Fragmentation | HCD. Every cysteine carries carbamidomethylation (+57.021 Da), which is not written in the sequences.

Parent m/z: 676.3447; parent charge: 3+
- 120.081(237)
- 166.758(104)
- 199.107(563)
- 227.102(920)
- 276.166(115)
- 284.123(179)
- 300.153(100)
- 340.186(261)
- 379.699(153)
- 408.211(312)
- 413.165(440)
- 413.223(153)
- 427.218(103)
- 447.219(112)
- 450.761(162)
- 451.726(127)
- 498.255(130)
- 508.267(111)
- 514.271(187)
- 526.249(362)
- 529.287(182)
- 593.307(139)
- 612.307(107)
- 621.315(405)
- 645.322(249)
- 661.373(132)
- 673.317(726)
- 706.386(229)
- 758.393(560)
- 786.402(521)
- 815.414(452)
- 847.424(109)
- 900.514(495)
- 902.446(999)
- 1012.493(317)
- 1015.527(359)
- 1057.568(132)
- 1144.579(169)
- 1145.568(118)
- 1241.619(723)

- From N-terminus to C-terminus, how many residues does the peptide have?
  Peptide length = 18 residues.

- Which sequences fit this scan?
  PEGELFLPELSGPFTHTR - 0.99

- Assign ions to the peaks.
  902.446 y8
227.102 b2
673.317 b6
1241.619 y11
199.107 a2
758.393 y6
786.402 b7
815.414 y7
413.165 b4
621.315 y11(2+)
526.249 b5
1015.527 y9
1012.493 b9
408.211 y7(2+)
340.186 int LPE
645.322 a6
120.081 immonium F
514.271 y4
284.123 b3
1144.579 y10
413.223 y3
379.699 y6(2+)
498.255 a5
451.726 y8(2+)
276.166 y2
447.219 int GELF
508.267 y9(2+)
612.307 y11-H2O(2+)
427.218 int PELS
300.153 int GEL

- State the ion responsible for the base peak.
  The m/z 902.446 peak is y8, meaning the last 8 residues (SGPFTHTR), charge 1+.